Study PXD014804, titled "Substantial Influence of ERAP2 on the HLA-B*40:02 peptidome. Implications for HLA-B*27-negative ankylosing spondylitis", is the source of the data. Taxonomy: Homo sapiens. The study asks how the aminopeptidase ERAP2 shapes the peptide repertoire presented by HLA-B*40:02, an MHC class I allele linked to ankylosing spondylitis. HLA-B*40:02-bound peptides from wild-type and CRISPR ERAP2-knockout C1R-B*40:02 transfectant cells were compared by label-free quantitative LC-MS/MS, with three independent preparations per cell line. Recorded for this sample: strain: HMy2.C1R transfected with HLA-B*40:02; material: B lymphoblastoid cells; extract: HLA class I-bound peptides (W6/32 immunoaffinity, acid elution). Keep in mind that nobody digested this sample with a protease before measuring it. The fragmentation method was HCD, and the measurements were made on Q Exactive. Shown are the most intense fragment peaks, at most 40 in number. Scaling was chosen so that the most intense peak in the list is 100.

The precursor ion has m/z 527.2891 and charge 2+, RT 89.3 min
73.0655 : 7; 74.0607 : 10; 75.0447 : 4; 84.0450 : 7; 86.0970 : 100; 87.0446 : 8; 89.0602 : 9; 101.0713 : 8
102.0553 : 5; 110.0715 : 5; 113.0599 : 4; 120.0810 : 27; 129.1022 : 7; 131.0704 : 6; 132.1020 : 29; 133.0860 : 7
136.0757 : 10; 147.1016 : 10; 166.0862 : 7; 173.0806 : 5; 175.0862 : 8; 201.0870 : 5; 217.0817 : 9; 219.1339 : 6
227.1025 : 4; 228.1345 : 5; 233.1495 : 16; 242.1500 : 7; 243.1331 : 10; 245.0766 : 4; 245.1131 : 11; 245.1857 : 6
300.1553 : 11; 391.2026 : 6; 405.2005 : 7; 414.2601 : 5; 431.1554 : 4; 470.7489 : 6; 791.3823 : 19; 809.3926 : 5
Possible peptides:
  (pyro)-QDFGLKHLL: fair
Precursor neutral mass: 1052.564 Da
Annotated peaks: 84.05 [a1], 86.10 [immonium L/I], 101.07 [immonium Q], 110.07 [immonium H], 120.08 [immonium F], 132.10 [y1], 245.19 [y2], 405.20 [b7 2+], 414.26 [y7 2+], 431.16 [b4], 791.38 [b7-H2O], 809.39 [b7]